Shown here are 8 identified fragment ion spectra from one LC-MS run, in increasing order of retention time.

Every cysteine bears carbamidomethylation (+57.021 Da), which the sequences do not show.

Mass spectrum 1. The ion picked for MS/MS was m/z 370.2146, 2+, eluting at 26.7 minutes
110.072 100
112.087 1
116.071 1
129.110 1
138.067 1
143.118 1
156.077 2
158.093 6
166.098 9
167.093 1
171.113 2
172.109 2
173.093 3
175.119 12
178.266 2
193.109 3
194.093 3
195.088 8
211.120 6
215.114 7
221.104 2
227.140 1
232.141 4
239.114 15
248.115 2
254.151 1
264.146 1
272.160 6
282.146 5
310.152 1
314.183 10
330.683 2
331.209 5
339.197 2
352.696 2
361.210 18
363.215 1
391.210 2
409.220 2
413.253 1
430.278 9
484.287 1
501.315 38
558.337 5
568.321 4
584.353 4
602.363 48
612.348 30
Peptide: HTAVVGR
Probability: 0.99
Cleavages seen: 6 of 6 | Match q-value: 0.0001
Ions assigned:
110.072 100 Imm-H
112.087 1 Imm-R-NH3
116.071 1 ?
129.110 1 ?
138.067 1 ?
143.118 1 internal-AV-CO
156.077 2 ?
158.093 6 y_1-NH3
166.098 9 ?
167.093 1 ?
171.113 2 internal-AV
172.109 2 ?
173.093 3 internal-TA
175.119 12 y_1
178.266 2 ?
193.109 3 ?
194.093 3 ?
195.088 8 ?
211.120 6 a_2
215.114 7 y_2-NH3
221.104 2 b_2-H2O
227.140 1 ?
232.141 4 y_2
239.114 15 b_2
248.115 2 ?
254.151 1 internal-TAV-H2O
264.146 1 ?
272.160 6 internal-TAV
282.146 5 ?
310.152 1 b_3
314.183 10 y_3-NH3
330.683 2 ?
331.209 5 y_3
339.197 2 ?
352.696 2 ?
361.210 18 prec-H2O^2+
363.215 1 ?
391.210 2 b_4-H2O
409.220 2 b_4
413.253 1 y_4-NH3
430.278 9 y_4
484.287 1 y_5-NH3
501.315 38 y_5
558.337 5 ?
568.321 4 ?
584.353 4 y_6-H2O
602.363 48 y_6
612.348 30 ?

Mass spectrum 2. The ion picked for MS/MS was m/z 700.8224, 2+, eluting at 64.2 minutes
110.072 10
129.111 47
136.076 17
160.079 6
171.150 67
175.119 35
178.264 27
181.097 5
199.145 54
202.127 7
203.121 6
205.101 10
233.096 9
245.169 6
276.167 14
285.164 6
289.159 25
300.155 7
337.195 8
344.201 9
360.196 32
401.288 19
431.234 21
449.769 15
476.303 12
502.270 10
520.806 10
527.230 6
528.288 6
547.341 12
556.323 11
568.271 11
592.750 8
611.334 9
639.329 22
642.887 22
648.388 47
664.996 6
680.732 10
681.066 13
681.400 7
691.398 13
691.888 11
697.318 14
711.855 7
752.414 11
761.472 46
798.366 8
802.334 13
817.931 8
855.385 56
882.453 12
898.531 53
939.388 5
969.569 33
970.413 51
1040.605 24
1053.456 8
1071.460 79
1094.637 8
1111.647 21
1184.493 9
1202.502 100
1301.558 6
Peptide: VVMTDGTEYETR
Probability: 0.99
Cleavages seen: 9 of 11 | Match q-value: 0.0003
Ions assigned:
110.072 10 ?
129.111 47 ?
136.076 17 Imm-Y
160.079 6 ?
171.150 67 a_2
175.119 35 y_1
178.264 27 ?
181.097 5 ?
199.145 54 b_2
202.127 7 ?
203.121 6 ?
205.101 10 internal-MT-CO
233.096 9 internal-MT
245.169 6 ?
276.167 14 y_2
285.164 6 ?
289.159 25 ?
300.155 7 ?
337.195 8 ?
344.201 9 ?
360.196 32 ?
401.288 19 ?
431.234 21 b_4
449.769 15 ?
476.303 12 ?
502.270 10 ?
520.806 10 ?
527.230 6 y_9-H2O^2+
528.288 6 ?
547.341 12 ?
556.323 11 ?
568.271 11 y_4
592.750 8 y_10-H2O^2+
611.334 9 ?
639.329 22 ?
642.887 22 ?
648.388 47 ?
664.996 6 ?
680.732 10 ?
681.066 13 ?
681.400 7 ?
691.398 13 ?
691.888 11 ?
697.318 14 y_5
711.855 7 ?
752.414 11 ?
761.472 46 ?
798.366 8 y_6
802.334 13 ?
817.931 8 ?
855.385 56 y_7
882.453 12 ?
898.531 53 ?
939.388 5 ?
969.569 33 ?
970.413 51 y_8
1040.605 24 ?
1053.456 8 y_9-H2O
1071.460 79 y_9
1094.637 8 ?
1111.647 21 ?
1184.493 9 y_10-H2O
1202.502 100 y_10
1301.558 6 ?

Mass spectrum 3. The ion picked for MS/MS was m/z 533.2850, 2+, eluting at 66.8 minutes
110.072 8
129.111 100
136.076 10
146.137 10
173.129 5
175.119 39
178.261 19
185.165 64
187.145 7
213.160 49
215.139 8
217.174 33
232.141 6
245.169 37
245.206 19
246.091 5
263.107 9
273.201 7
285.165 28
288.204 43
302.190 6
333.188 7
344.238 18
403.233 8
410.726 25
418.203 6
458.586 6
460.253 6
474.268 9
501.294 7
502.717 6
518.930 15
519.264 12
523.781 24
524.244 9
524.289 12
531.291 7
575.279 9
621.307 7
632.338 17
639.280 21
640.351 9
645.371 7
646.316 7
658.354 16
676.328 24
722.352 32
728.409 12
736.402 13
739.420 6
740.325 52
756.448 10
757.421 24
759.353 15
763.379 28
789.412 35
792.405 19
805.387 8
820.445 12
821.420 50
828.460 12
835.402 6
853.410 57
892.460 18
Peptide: VLLTDTTM[Oxidation]R
Probability: 0.99
Cleavages seen: 4 of 8 | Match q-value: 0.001
Ions assigned:
110.072 8 ?
129.111 100 ?
136.076 10 ?
146.137 10 ?
173.129 5 ?
175.119 39 y_1
178.261 19 ?
185.165 64 a_2
187.145 7 ?
213.160 49 b_2
215.139 8 ?
217.174 33 ?
232.141 6 ?
245.169 37 ?
245.206 19 ?
246.091 5 ?
263.107 9 ?
273.201 7 ?
285.165 28 ?
288.204 43 ?
302.190 6 ?
333.188 7 ?
344.238 18 ?
403.233 8 ?
410.726 25 ?
418.203 6 y_7-H2O^2+
458.586 6 ?
460.253 6 y_4-CH4SO
474.268 9 ?
501.294 7 ?
502.717 6 ?
518.930 15 ?
519.264 12 ?
523.781 24 ?
524.244 9 ?
524.289 12 ?
531.291 7 ?
575.279 9 y_5-CH4SO
621.307 7 ?
632.338 17 ?
639.280 21 y_5
640.351 9 ?
645.371 7 ?
646.316 7 ?
658.354 16 ?
676.328 24 y_6-CH4SO
722.352 32 ?
728.409 12 ?
736.402 13 ?
739.420 6 ?
740.325 52 y_6
756.448 10 ?
757.421 24 ?
759.353 15 ?
763.379 28 ?
789.412 35 y_7-CH4SO
792.405 19 ?
805.387 8 ?
820.445 12 ?
821.420 50 ?
828.460 12 ?
835.402 6 y_7-H2O
853.410 57 y_7
892.460 18 ?

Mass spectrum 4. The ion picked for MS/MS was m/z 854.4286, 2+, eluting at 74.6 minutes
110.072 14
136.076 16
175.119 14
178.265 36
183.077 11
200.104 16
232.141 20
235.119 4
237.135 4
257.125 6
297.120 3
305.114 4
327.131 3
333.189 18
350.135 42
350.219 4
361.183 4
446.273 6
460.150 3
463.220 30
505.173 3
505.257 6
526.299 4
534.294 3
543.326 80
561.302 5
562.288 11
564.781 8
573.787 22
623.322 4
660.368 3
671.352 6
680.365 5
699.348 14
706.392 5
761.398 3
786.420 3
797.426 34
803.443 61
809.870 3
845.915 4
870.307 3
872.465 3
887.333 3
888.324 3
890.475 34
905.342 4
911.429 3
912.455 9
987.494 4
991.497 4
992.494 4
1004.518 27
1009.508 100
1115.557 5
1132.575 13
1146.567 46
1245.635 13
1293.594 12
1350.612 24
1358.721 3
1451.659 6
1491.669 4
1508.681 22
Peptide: DAYLVHPDHVTVGER
Probability: 0.99
Cleavages seen: 11 of 14 | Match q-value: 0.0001
Ions assigned:
110.072 14 Imm-H
136.076 16 Imm-Y
175.119 14 y_1
178.265 36 ?
183.077 11 ?
200.104 16 ?
232.141 20 ?
235.119 4 internal-HP
237.135 4 internal-VH
257.125 6 ?
297.120 3 ?
305.114 4 ?
327.131 3 ?
333.189 18 ?
350.135 42 b_3
350.219 4 internal-LVH
361.183 4 y_3
446.273 6 ?
460.150 3 ?
463.220 30 b_4
505.173 3 ?
505.257 6 y_9^2+
526.299 4 ?
534.294 3 a_5
543.326 80 ?
561.302 5 y_5
562.288 11 b_5
564.781 8 y_10-H2O^2+
573.787 22 y_10^2+
623.322 4 y_11^2+
660.368 3 y_6
671.352 6 y_12-NH3^2+
680.365 5 ?
699.348 14 b_6
706.392 5 ?
761.398 3 y_13^2+
786.420 3 ?
797.426 34 y_7
803.443 61 ?
809.870 3 ?
845.915 4 prec-NH3^2+
870.307 3 ?
872.465 3 ?
887.333 3 ?
888.324 3 ?
890.475 34 ?
905.342 4 ?
911.429 3 b_8
912.455 9 y_8
987.494 4 ?
991.497 4 y_9-H2O
992.494 4 y_9-H2O M+1
1004.518 27 ?
1009.508 100 y_9
1115.557 5 ?
1132.575 13 ?
1146.567 46 y_10
1245.635 13 y_11
1293.594 12 ?
1350.612 24 ?
1358.721 3 y_12
1451.659 6 ?
1491.669 4 ?
1508.681 22 ?

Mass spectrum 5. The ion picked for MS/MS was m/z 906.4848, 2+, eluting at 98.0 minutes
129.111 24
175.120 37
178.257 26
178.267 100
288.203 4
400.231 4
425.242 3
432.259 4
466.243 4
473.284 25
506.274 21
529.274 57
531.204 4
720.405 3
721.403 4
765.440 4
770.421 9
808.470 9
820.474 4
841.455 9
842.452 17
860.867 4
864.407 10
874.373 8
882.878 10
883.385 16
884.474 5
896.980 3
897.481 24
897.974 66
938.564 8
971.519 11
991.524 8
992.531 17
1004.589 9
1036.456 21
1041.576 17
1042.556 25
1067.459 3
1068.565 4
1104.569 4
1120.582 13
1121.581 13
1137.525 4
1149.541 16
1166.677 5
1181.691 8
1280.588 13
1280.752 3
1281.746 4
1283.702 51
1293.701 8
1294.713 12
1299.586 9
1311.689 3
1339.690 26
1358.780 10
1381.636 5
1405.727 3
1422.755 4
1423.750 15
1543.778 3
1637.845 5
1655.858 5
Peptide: RLGSDIETVAPAELGQR
Probability: 0.90
Cleavages seen: 7 of 16 | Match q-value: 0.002
Ions assigned:
129.111 24 ?
175.120 37 y_1
178.257 26 ?
178.267 100 ?
288.203 4 ?
400.231 4 ?
425.242 3 ?
432.259 4 ?
466.243 4 ?
473.284 25 y_4
506.274 21 ?
529.274 57 b_5
531.204 4 ?
720.405 3 ?
721.403 4 ?
765.440 4 ?
770.421 9 y_7
808.470 9 ?
820.474 4 ?
841.455 9 y_8
842.452 17 ?
860.867 4 ?
864.407 10 ?
874.373 8 ?
882.878 10 ?
883.385 16 ?
884.474 5 ?
896.980 3 ?
897.481 24 prec-H2O^2+
897.974 66 prec-NH3^2+
938.564 8 ?
971.519 11 b_9
991.524 8 ?
992.531 17 ?
1004.589 9 ?
1036.456 21 ?
1041.576 17 y_10
1042.556 25 b_10
1067.459 3 ?
1068.565 4 ?
1104.569 4 ?
1120.582 13 ?
1121.581 13 ?
1137.525 4 ?
1149.541 16 ?
1166.677 5 ?
1181.691 8 ?
1280.588 13 ?
1280.752 3 ?
1281.746 4 ?
1283.702 51 y_12
1293.701 8 ?
1294.713 12 ?
1299.586 9 ?
1311.689 3 a_13
1339.690 26 b_13
1358.780 10 ?
1381.636 5 ?
1405.727 3 ?
1422.755 4 ?
1423.750 15 ?
1543.778 3 ?
1637.845 5 b_16
1655.858 5 y_16

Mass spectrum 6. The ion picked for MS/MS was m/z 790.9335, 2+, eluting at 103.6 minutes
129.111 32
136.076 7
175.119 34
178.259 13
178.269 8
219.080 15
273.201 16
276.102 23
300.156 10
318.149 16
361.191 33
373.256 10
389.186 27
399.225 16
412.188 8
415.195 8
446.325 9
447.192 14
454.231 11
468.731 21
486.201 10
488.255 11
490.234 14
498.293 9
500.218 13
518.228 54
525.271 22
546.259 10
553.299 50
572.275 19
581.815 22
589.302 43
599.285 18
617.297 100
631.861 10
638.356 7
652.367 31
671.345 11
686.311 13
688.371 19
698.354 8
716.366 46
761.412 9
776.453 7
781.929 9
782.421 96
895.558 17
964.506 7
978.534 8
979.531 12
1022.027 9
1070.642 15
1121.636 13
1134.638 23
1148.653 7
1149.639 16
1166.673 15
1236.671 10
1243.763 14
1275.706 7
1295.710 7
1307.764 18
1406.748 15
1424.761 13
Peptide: REEAAEHLLLIMR
Probability: 0.99
Cleavages seen: 10 of 12 | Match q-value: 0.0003
Ions assigned:
129.111 32 ?
136.076 7 ?
175.119 34 y_1
178.259 13 ?
178.269 8 ?
219.080 15 ?
273.201 16 ?
276.102 23 ?
300.156 10 ?
318.149 16 ?
361.191 33 ?
373.256 10 ?
389.186 27 ?
399.225 16 ?
412.188 8 b_7^2+
415.195 8 b_3
446.325 9 ?
447.192 14 ?
454.231 11 ?
468.731 21 b_8^2+
486.201 10 ?
488.255 11 ?
490.234 14 ?
498.293 9 ?
500.218 13 ?
518.228 54 ?
525.271 22 b_9^2+
546.259 10 ?
553.299 50 ?
572.275 19 ?
581.815 22 b_10^2+
589.302 43 ?
599.285 18 ?
617.297 100 ?
631.861 10 ?
638.356 7 b_11^2+
652.367 31 ?
671.345 11 ?
686.311 13 b_6
688.371 19 ?
698.354 8 ?
716.366 46 ?
761.412 9 ?
776.453 7 ?
781.929 9 prec-H2O^2+
782.421 96 prec-NH3^2+
895.558 17 y_7
964.506 7 ?
978.534 8 ?
979.531 12 ?
1022.027 9 ?
1070.642 15 ?
1121.636 13 ?
1134.638 23 ?
1148.653 7 y_10-H2O
1149.639 16 y_10-NH3
1166.673 15 y_10
1236.671 10 ?
1243.763 14 ?
1275.706 7 b_11
1295.710 7 y_11
1307.764 18 ?
1406.748 15 b_12
1424.761 13 y_12

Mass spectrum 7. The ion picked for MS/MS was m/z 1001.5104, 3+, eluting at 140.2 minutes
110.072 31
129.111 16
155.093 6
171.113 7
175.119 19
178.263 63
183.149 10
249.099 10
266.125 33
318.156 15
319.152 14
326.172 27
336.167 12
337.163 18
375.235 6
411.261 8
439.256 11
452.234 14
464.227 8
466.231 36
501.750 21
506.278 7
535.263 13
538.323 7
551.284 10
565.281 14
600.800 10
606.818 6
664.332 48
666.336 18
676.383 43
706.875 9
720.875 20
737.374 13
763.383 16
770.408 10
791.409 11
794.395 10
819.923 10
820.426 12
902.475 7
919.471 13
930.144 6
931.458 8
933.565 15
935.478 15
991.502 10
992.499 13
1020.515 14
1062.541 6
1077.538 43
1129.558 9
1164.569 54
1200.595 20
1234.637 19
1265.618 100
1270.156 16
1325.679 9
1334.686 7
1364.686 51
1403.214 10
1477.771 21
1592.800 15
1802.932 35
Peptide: TPHQAPVFGGHAPLDIVTSGTQDGLMTVR
Probability: 0.99
Cleavages seen: 20 of 28 | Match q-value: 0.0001
Ions assigned:
110.072 31 Imm-H
129.111 16 ?
155.093 6 ?
171.113 7 a_2
175.119 19 y_1
178.263 63 ?
183.149 10 ?
249.099 10 ?
266.125 33 internal-HQ
318.156 15 b_3-H2O
319.152 14 ?
326.172 27 internal-PLD
336.167 12 b_3
337.163 18 internal-HQA
375.235 6 y_3
411.261 8 ?
439.256 11 internal-PLDI
452.234 14 ?
464.227 8 b_4
466.231 36 ?
501.750 21 ?
506.278 7 y_4
535.263 13 b_5
538.323 7 internal-PLDIV
551.284 10 ?
565.281 14 b_11^2+
600.800 10 b_12^2+
606.818 6 ?
664.332 48 ?
666.336 18 ?
676.383 43 y_6
706.875 9 ?
720.875 20 ?
737.374 13 ?
763.383 16 b_15^2+
770.408 10 ?
791.409 11 y_7
794.395 10 ?
819.923 10 b_16^2+
820.426 12 b_16^2+ M+1
902.475 7 ?
919.471 13 y_8
930.144 6 ?
931.458 8 ?
933.565 15 ?
935.478 15 b_9
991.502 10 ?
992.499 13 b_10
1020.515 14 y_9
1062.541 6 ?
1077.538 43 y_10
1129.558 9 b_11
1164.569 54 y_11
1200.595 20 b_12
1234.637 19 y_24^2+
1265.618 100 y_12
1270.156 16 y_25^2+
1325.679 9 y_26-NH3^2+
1334.686 7 ?
1364.686 51 y_13
1403.214 10 ?
1477.771 21 y_14
1592.800 15 y_15
1802.932 35 y_17

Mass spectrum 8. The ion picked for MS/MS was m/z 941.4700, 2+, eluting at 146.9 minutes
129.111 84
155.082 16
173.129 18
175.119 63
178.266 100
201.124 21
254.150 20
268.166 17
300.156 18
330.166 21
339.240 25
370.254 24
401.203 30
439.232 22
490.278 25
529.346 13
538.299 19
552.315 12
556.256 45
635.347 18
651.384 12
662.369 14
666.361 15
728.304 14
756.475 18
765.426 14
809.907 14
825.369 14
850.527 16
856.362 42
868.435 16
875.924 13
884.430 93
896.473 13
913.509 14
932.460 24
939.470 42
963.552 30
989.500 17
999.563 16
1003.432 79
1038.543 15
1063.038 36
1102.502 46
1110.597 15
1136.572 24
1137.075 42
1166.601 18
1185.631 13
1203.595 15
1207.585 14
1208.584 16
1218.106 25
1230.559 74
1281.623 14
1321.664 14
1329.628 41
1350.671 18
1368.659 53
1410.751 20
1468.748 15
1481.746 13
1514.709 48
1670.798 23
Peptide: SIEAISDQVASAGYPFAR
Probability: 0.99
Cleavages seen: 11 of 17 | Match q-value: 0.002
Ions assigned:
129.111 84 ?
155.082 16 ?
173.129 18 a_2
175.119 63 y_1
178.266 100 ?
201.124 21 b_2
254.150 20 ?
268.166 17 ?
300.156 18 ?
330.166 21 b_3
339.240 25 ?
370.254 24 ?
401.203 30 b_4
439.232 22 ?
490.278 25 y_4
529.346 13 ?
538.299 19 ?
552.315 12 ?
556.256 45 ?
635.347 18 ?
651.384 12 ?
662.369 14 ?
666.361 15 ?
728.304 14 ?
756.475 18 ?
765.426 14 ?
809.907 14 ?
825.369 14 ?
850.527 16 ?
856.362 42 ?
868.435 16 y_8
875.924 13 ?
884.430 93 ?
896.473 13 ?
913.509 14 ?
932.460 24 prec-H2O^2+
939.470 42 y_9
963.552 30 ?
989.500 17 ?
999.563 16 ?
1003.432 79 ?
1038.543 15 y_10
1063.038 36 ?
1102.502 46 ?
1110.597 15 ?
1136.572 24 ?
1137.075 42 ?
1166.601 18 y_11
1185.631 13 ?
1203.595 15 ?
1207.585 14 ?
1208.584 16 ?
1218.106 25 ?
1230.559 74 ?
1281.623 14 y_12
1321.664 14 ?
1329.628 41 ?
1350.671 18 ?
1368.659 53 y_13
1410.751 20 ?
1468.748 15 ?
1481.746 13 y_14
1514.709 48 ?
1670.798 23 ?
Probable co-eluting peptide: IPGVGQVQVFGAGDYSMR [z=2] - 268.17 is b_3 | 552.32 is b_6 | 556.26 is y_4 | 651.38 is b_7 | 728.30 is y_6 | 856.36 is y_8 | 1003.43 is y_9 | 1102.50 is y_10 | 1230.56 is y_11 | 1329.63 is y_12 | 1514.71 is y_14 | 1670.80 is y_16

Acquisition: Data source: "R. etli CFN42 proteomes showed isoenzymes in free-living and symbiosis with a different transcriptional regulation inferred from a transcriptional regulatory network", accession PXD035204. organism=Rhizobium etli CFN 42. Comparative proteomics of Rhizobium etli CFN42 grown free-living for 6 h in ammonium-succinate minimal medium versus bacteroids isolated from Phaseolus vulgaris nodules at 18 days post-inoculation. Protein profiles were used to identify condition-specific isoenzymes and to infer transcriptional regulatory networks for each state. Cells lysed in urea/CHAPS, reduced, alkylated with IAA, ethanol-precipitated, lysines chemically acetylated, trypsin-digested, SDC removed; nano-LC-MS/MS on Orbitrap, MaxQuant label-free identification. Experimental condition: strain: CFN42; material: free-living cells; setting: free-living culture; time: 6 h growth; medium: minimal medium with ammonium chloride and succinate. The proteins had been digested by trypsin. The peptide ions were fragmented by HCD; the mass spectrometer was LTQ.